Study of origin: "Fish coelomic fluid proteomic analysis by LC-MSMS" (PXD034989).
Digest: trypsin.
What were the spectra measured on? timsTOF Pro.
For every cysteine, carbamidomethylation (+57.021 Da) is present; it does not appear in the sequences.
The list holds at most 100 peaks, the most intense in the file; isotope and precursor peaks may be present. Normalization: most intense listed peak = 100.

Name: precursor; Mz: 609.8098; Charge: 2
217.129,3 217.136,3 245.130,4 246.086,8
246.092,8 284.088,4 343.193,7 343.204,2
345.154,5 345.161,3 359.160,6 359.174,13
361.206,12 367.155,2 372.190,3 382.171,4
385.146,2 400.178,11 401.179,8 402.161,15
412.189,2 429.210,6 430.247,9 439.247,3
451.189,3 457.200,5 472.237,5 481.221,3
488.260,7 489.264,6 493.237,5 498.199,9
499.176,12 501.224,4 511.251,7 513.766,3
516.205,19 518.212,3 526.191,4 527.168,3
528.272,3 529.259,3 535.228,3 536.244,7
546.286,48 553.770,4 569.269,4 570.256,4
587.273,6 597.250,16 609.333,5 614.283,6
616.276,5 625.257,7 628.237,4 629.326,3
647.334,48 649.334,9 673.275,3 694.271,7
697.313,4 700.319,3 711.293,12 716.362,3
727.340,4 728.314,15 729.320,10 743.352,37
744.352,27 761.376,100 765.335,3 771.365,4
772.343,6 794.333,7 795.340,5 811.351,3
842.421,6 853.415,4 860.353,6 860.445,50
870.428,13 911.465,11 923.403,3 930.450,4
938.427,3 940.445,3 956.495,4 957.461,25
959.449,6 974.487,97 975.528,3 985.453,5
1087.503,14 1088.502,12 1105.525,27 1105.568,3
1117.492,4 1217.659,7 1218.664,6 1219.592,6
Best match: IMNVNTGQDVK (confidence 99%)
Modifications: none; Precursor error: -1.9 ppm; Explained intensity: 49%; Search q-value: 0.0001; Precursor neutral mass: 1217.605 Da
Fragment ions:
361.206: y3
546.286: y5
647.334: y6
761.376: y7
860.445: y8
974.487: y9
1105.525: y10
245.130: b2
359.174: b3
343.193: y3-H2O
472.237: y4-NH3
528.272: y5-H2O
529.259: y5-NH3
629.326: y6-H2O
372.190: y7-H2O(2+)
957.461: y9-NH3
217.136: a2
246.092: int MN
401.179: int NTGQ
402.161: int TGQD
429.210: int NVNT